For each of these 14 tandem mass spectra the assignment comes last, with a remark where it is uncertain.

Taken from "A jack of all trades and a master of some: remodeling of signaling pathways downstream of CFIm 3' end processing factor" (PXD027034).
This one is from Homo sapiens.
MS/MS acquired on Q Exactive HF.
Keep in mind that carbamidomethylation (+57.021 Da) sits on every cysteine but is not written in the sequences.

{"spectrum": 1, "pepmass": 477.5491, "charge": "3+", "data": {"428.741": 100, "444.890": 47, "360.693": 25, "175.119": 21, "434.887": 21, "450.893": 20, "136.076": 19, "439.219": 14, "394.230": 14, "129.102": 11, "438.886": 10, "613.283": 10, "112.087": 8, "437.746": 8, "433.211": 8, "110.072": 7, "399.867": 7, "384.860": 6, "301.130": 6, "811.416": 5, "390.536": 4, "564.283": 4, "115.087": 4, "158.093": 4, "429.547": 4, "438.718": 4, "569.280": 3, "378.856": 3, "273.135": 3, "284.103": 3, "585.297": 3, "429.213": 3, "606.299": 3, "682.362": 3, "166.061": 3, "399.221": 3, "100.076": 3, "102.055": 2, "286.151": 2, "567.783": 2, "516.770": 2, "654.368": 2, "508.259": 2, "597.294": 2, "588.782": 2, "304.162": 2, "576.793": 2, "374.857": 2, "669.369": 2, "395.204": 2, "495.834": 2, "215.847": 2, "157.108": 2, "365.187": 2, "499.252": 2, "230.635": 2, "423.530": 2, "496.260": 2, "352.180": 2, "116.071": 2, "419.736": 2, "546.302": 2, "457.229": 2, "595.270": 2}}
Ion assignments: 175.119 y1, 304.162 y2, 230.635 y3^2, 360.693 y5^2, 301.130 b2, 457.229 b3, 157.108 y1-H2O, 158.093 y1-NH3, 286.151 y2-H2O, 606.299 y4-NH3, 352.180 y5-NH3^2, 395.204 y6-H3PO4^2, 438.718 y7-H3PO4^2, 516.770 y8-H3PO4^2, 585.297 y9-H3PO4^2, 439.219 b3-H2O, 613.283 b5-H3PO4, 273.135 a2, 444.890 prec-H3PO4^3, 102.055 immonium E, 110.072 immonium H, 112.087 immonium R-NH3, 136.076 immonium Y
Proposed peptide: YHRSS(+79.97)PYRER [highly likely, 95%] or YHRS(+79.97)SPYRER [less likely, 5%]
Modifications: phosphorylation on S5
Precursor mass error: +0.2 ppm
Taxon: Homo sapiens
Measured neutral mass: 1429.625 Da

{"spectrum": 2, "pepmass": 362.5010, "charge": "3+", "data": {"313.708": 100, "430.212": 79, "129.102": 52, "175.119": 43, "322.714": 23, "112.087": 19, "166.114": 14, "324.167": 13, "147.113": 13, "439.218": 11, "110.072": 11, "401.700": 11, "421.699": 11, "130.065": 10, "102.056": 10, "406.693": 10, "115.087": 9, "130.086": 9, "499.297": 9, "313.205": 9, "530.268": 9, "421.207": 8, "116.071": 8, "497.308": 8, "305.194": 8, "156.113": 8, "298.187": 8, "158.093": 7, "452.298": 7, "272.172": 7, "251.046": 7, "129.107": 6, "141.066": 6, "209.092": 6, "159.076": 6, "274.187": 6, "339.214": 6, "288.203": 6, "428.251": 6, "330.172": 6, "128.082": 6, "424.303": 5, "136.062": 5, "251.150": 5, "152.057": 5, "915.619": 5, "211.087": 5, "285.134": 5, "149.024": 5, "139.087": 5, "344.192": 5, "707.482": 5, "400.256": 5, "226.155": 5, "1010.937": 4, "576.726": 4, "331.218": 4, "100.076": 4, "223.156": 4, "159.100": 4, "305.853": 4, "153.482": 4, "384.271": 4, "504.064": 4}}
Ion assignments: 175.119 y1, 331.218 y2, 166.114 y2^2, 158.093 y1-NH3, 313.205 y2-H2O, 530.268 y4-NH3, 401.700 y6-H3PO4^2, 430.212 y7-H3PO4^2, 102.056 immonium E, 112.087 immonium R-NH3
Proposed peptide: KGS(+79.97)WSERR [highly likely, 90%] or KGSWS(+79.97)ERR [less likely, 5%]
Modifications: phosphorylation on S3
Precursor mass error: -0.3 ppm
Taxon: Homo sapiens
Measured neutral mass: 1084.481 Da

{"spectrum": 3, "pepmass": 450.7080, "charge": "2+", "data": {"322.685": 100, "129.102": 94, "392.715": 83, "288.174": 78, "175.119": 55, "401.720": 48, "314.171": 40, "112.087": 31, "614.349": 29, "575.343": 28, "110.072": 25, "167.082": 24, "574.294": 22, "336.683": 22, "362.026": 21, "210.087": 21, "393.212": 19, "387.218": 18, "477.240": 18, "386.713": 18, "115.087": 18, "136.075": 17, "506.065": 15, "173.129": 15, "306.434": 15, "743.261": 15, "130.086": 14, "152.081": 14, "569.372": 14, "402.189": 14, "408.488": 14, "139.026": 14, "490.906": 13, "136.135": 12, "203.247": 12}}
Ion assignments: nothing assigned
Proposed peptide: unassigned
Measured neutral mass: 899.401 Da

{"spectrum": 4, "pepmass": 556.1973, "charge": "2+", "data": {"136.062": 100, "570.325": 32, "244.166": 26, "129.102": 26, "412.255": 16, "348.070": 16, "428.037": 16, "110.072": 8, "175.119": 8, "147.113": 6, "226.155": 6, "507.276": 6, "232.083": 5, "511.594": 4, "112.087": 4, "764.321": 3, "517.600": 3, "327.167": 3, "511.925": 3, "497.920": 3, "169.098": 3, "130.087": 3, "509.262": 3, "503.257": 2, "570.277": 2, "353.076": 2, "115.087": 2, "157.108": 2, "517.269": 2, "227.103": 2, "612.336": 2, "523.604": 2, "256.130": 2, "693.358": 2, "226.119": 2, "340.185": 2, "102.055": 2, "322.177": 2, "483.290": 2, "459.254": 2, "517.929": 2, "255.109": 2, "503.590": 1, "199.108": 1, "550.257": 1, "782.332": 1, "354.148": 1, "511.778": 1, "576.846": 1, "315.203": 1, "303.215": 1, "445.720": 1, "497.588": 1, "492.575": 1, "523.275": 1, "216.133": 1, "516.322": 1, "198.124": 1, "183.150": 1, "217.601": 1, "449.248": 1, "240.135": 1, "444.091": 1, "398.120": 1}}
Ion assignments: nothing assigned
Proposed peptide: no reliable match
Measured neutral mass: 1110.380 Da

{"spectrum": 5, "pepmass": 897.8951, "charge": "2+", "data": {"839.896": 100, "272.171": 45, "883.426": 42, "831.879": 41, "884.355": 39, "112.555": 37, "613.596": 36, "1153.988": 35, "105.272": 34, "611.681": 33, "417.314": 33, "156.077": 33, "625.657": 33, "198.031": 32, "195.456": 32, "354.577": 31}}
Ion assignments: nothing assigned
Proposed peptide: no confident match
Measured neutral mass: 1793.776 Da

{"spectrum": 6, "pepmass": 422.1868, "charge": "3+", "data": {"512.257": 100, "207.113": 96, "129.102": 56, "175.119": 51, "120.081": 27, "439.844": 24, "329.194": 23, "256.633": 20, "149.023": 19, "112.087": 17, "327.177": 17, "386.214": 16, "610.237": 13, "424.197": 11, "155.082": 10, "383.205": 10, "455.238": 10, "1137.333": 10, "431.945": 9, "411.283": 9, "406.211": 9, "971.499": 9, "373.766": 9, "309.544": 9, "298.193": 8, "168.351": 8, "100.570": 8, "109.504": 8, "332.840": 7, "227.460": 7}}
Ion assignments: nothing assigned
Proposed peptide: not identified
Measured neutral mass: 1263.539 Da

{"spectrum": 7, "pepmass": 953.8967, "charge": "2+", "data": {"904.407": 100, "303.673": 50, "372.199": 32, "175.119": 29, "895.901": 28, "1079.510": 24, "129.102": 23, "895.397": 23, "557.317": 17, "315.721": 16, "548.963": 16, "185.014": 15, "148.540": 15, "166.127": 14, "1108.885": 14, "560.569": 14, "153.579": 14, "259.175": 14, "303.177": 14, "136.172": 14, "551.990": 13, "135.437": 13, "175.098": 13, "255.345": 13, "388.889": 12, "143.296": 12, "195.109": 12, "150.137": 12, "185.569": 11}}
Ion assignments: nothing assigned
Proposed peptide: unassigned
Measured neutral mass: 1905.779 Da

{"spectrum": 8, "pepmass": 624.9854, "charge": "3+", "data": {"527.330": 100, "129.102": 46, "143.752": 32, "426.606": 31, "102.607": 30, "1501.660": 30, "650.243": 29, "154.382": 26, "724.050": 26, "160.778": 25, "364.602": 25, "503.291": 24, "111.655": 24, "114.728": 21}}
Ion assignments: nothing assigned
Proposed peptide: unassigned
Measured neutral mass: 1871.934 Da

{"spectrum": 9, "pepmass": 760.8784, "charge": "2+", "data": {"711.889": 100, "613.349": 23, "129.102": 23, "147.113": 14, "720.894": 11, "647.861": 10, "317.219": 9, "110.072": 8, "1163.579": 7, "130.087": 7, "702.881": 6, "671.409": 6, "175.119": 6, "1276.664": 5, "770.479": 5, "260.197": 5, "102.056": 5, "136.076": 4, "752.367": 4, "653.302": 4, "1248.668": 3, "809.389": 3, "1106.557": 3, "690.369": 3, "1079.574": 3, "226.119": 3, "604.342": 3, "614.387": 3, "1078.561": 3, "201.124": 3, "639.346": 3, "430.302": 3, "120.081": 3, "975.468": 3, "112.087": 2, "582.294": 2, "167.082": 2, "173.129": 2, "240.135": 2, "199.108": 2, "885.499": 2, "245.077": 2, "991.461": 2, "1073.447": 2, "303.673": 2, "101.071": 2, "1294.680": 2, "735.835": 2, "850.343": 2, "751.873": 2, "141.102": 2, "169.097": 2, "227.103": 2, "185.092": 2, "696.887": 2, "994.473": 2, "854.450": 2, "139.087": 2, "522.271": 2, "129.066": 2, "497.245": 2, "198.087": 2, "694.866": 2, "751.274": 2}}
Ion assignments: 147.113 y1, 260.197 y2, 317.219 y3, 430.302 y4, 614.387 y6, 671.409 y7, 770.479 y8, 885.499 y9, 613.349 y12^2, 129.066 b2, 751.274 b7, 850.343 b8, 129.102 y1-H2O, 130.087 y1-NH3, 604.342 y12-H2O^2, 647.861 y13-H3PO4^2, 198.087 b3-H3PO4, 653.302 b7-H3PO4, 809.389 b9-H3PO4, 1073.447 b11-H2O, 497.245 b11-H3PO4^2, 1106.557 b12-H3PO4, 1163.579 b13-H3PO4, 582.294 b13-H3PO4^2, 1276.664 b14-H3PO4, 101.071 a2, 711.889 prec-H3PO4^2, 751.873 prec-H2O^2, 752.367 prec-NH3^2, 167.082 int PS-H2O, 173.129 int SL-CO, 185.092 int PS, 201.124 int SL, 112.087 immonium R-NH3
Proposed peptide: AGS(+79.97)PSRDVGPSLGLK [highly likely, 95%]
Modifications: phosphorylation on S3
Precursor mass error: +1.8 ppm
Taxon: Homo sapiens
Measured neutral mass: 1519.742 Da

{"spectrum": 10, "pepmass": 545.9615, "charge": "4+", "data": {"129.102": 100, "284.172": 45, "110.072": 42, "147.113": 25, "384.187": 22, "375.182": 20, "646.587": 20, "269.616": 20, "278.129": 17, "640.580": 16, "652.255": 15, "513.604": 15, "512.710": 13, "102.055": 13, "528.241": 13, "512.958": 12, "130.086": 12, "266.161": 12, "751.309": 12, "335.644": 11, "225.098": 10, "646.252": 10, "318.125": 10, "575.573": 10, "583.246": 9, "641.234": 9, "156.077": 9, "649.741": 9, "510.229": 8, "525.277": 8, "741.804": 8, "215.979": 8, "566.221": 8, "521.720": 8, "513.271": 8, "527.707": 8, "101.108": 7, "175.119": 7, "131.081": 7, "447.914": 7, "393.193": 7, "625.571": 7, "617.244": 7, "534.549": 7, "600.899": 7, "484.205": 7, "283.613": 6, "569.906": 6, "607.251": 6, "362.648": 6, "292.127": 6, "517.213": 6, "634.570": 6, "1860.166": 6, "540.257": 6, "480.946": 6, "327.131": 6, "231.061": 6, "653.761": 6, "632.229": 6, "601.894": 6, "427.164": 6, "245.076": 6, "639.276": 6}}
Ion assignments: 147.113 y1, 284.172 y2, 528.241 y4, 393.193 y6^2, 583.246 b5, 292.127 b5^2, 335.644 b6^2, 129.102 y1-H2O, 130.086 y1-NH3, 266.161 y2-H2O, 510.229 y4-H2O, 384.187 y6-H2O^2, 607.251 y10-H3PO4^2, 566.221 b5-NH3, 283.613 b5-NH3^2, 327.131 b6-NH3^2, 362.648 b7-NH3^2, 527.707 b10-H3PO4^2, 649.741 b12-H3PO4^2, 101.108 a1, 225.098 int SH, 231.061 int DD, 245.076 int ED, 427.164 int DSHS, 102.055 immonium E, 110.072 immonium H
Proposed peptide: KDDSHSAEDS(+79.97)EDEKEDHK [highly likely, 95%]
Modifications: phosphorylation on S10
Precursor mass error: -0.5 ppm
Taxon: Homo sapiens
Measured neutral mass: 2179.817 Da

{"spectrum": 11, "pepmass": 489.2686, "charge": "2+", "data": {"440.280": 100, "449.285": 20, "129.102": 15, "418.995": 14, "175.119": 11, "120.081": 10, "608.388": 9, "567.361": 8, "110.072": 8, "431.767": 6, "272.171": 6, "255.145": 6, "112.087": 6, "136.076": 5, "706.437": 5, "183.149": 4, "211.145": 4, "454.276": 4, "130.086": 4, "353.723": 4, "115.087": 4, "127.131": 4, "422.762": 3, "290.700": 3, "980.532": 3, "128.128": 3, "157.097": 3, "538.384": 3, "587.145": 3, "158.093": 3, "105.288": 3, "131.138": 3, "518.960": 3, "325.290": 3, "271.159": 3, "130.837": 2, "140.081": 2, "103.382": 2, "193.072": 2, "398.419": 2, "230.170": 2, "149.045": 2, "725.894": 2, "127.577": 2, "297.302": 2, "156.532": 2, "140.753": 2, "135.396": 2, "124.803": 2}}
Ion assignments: 175.119 y1, 272.171 y2, 157.097 b2, 158.093 y1-NH3, 255.145 y2-NH3, 454.276 y4-H3PO4, 567.361 y5-H3PO4, 608.388 b6-H3PO4, 129.102 a2, 440.280 prec-H3PO4^2, 183.149 int LP-CO, 211.145 int LP, 112.087 immonium R-NH3
Proposed peptide: GVRLS(+79.97)LPR [almost certain, 99%]
Modifications: phosphorylation on S5
Precursor mass error: +0.7 ppm
Taxon: Homo sapiens
Measured neutral mass: 976.523 Da

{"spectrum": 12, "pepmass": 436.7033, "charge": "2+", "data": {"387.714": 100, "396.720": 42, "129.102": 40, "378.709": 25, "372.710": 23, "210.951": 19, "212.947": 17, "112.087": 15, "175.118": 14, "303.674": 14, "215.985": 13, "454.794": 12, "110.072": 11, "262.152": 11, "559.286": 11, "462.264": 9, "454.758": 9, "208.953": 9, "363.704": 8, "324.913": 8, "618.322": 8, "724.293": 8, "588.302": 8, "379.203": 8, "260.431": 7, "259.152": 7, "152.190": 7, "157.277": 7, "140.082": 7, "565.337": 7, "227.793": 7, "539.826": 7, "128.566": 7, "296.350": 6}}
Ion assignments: 175.118 y1, 262.152 y2, 462.264 y4, 618.322 y6-H3PO4, 387.714 prec-H3PO4^2, 112.087 immonium R-NH3
Proposed peptide: RS(+79.97)STVSR [about even, 45%] or RSS(+79.97)TVSR [about even, 45%] or RSST(+79.97)VSR [less likely, 5%]
Taxon: Homo sapiens
Measured neutral mass: 871.392 Da

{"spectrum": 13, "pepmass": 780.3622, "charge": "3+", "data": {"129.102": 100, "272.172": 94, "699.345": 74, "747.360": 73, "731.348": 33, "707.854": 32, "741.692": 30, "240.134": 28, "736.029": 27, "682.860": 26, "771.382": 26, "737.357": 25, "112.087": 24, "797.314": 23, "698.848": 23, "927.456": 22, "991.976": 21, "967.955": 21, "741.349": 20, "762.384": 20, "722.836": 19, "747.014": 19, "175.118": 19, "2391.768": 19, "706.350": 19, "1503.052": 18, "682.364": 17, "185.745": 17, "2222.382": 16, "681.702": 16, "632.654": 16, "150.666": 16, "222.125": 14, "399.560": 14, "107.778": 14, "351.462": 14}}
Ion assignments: nothing assigned
Proposed peptide: none found
Measured neutral mass: 2338.065 Da

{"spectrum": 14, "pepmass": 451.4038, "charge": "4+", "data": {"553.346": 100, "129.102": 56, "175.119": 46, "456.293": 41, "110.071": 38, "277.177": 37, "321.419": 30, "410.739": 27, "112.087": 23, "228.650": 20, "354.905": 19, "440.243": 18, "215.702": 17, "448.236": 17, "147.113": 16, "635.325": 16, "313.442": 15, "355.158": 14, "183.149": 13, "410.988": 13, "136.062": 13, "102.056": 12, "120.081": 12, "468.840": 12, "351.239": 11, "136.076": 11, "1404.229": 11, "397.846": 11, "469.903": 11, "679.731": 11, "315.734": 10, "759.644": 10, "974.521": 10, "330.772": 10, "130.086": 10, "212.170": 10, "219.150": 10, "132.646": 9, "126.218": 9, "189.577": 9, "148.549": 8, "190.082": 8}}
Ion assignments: nothing assigned
Proposed peptide: no reliable match
Measured neutral mass: 1801.586 Da